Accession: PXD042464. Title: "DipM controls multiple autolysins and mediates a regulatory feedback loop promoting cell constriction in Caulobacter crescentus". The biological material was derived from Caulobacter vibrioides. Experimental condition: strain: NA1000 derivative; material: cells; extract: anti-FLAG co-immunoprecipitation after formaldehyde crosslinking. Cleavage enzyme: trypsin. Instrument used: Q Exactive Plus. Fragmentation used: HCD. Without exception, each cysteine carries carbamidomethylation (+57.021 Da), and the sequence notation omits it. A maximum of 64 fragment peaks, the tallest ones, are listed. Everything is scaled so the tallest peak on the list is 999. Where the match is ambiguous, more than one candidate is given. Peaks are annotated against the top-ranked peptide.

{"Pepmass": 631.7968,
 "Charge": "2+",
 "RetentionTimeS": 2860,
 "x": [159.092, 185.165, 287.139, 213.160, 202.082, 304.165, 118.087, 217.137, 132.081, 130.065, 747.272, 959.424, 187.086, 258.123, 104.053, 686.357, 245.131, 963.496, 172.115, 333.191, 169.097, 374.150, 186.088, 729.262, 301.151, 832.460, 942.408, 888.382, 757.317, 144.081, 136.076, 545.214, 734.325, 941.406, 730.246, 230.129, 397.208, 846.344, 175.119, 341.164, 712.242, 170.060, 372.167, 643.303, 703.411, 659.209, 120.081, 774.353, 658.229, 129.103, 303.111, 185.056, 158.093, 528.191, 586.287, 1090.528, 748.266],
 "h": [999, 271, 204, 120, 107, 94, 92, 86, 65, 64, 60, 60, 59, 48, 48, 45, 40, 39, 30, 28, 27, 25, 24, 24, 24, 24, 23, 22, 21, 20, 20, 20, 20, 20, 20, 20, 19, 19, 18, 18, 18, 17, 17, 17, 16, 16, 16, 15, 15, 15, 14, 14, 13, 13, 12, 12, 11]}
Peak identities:
159.092	immonium W
185.165	a(2)
213.160	b(2)
304.165	y(2)
118.087	y(1)
959.424	b(10)
258.123	int(AW)
104.053	immonium M
374.150	int(GMNA)
186.088	int(NA)
942.408	b(10)-NH3
888.382	b(9)
757.317	b(8)-NH3
941.406	b(10)-H2O
230.129	int(AW-CO)
397.208	b(4)-H2O
372.167	int(NAW)
643.303	b(7)
774.353	b(8)
303.111	int(NGM)
158.093	int(NA-CO)
586.287	b(6)
ID: IVSDGNGMNAWV (0.99)
Mods: none
Elemental formula: C54H83N15O18S
Calculated mass: 1261.5761 Da
Precursor error: +2.3 ppm
Bond coverage: 7 of 11
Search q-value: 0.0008
Protein match: Lysozyme C (LYZ, P00698)
Residues: 116-127
Species: Gallus gallus